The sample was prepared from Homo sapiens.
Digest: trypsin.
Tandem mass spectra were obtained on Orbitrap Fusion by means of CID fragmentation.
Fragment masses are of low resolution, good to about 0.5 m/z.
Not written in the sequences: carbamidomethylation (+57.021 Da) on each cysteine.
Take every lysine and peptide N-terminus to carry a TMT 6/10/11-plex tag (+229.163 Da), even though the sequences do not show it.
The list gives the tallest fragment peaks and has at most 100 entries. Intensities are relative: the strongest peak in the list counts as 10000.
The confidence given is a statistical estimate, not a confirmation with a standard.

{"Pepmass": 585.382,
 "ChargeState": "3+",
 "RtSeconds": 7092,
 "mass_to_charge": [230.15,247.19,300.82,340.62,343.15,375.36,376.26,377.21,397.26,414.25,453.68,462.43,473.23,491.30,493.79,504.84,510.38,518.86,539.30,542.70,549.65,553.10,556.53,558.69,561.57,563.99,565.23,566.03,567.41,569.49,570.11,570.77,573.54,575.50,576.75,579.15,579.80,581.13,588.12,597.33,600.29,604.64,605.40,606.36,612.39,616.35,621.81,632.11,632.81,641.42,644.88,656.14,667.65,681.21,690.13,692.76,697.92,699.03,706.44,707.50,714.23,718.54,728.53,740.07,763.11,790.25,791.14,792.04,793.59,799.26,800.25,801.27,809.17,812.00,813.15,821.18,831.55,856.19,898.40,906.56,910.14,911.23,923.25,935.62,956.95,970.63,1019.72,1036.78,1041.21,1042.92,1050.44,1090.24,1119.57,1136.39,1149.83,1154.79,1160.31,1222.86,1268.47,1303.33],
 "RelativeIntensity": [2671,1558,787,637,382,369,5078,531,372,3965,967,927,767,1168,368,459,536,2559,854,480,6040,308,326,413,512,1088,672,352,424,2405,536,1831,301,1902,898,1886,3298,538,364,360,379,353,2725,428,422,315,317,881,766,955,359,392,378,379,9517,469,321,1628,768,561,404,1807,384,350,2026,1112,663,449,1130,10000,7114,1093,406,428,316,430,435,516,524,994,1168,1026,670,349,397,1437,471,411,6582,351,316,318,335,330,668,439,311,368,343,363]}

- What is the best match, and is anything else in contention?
  ITRPLLLLNDK - 0.99

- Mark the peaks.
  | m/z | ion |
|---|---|
| 376.26 | y1 |
| 491.30 | y2 |
| 605.40 | y3 |
| 718.54 | y4 |
| 831.55 | y5 |
| 1154.79 | y8 |
| 656.14 | y9^2 |
| 706.44 | y10^2 |
| 343.15 | b1 |
| 600.29 | b3 |
| 462.43 | b6^2 |
| 1036.78 | b7 |
| 518.86 | b7^2 |
| 1149.83 | b8 |
| 575.50 | b8^2 |
| 690.13 | b10^2 |
| 453.68 | b6-H2O^2 or b6-NH3^2 |
| 579.80 | prec-H2O^3 |
| 377.21 | y1 M+1 |
| 606.36 | y3 M+1 |

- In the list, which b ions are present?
  b1, b3, b6, b7, b8 and b10.

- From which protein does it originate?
  Copine-2 (CPNE2, Q96FN4), residues 127 to 137.